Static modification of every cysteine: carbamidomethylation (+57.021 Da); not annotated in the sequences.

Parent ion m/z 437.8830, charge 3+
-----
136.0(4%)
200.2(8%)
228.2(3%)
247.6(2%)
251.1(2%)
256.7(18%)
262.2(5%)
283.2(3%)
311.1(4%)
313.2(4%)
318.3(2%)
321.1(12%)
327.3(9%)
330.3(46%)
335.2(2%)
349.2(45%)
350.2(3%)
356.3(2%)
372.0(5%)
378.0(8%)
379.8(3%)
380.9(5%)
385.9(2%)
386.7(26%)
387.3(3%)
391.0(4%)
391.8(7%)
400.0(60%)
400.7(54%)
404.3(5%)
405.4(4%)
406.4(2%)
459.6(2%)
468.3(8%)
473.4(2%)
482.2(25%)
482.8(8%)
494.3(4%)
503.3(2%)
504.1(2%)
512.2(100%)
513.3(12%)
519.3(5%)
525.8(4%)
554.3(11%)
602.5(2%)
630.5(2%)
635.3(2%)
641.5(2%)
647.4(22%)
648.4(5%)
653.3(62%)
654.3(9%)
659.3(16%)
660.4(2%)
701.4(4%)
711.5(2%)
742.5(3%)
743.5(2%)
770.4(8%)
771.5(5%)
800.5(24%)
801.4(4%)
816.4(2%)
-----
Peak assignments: 136.0 is immonium Y; 256.7 is y4++; 262.2 is y2+; 321.1 is y5-H2O++ or b3-NH3+; 327.3 is b6++; 330.3 is y5++; 349.2 is y3+; 350.2 is y3+ isotope; 379.8 is y6++; 400.7 is b7++; 482.2 is b8++; 494.3 is y4-H2O+; 512.2 is y4+; 513.3 is y4+ isotope; 525.8 is b9++; 554.3 is b5+; 635.3 is b6-H2O+; 653.3 is b6+; 654.3 is b6+ isotope; 659.3 is y5+; 660.4 is y5+ isotope; 800.5 is b7+; 801.4 is b7+ isotope
Assignment: IHSTDVFYSSR
Match confidence: secure
Elemental formula: C58H86N16O19; Calculated monoisotopic mass: 1310.6255 Da; Precursor error: +1.3 ppm; Intensity explained: 65%; Backbone bonds with an ion: 5 of 10; Protein match: Uridine phosphorylase (deoD, Q601A5); Protein positions: 154-164; Taxon: Mesomycoplasma hyopneumoniae; Observed mass: 1310.627 Da; Residues whose order the peaks leave open: I1-D5, S10-R11

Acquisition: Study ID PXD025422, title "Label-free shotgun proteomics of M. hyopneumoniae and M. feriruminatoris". The study covers Mesomycoplasma hyopneumoniae 232 and Mycoplasma feriruminatoris. Recorded for this sample: strain: 232; material: cells; medium: Hayflick medium without glucose with 0.5% sodium pyruvate; time: 48 h growth. Proteins were subjected to digestion with trypsin. Data were collected with CID fragmentation on LTQ Orbitrap Velos. The fragment scans are low resolution (about ±0.5 m/z).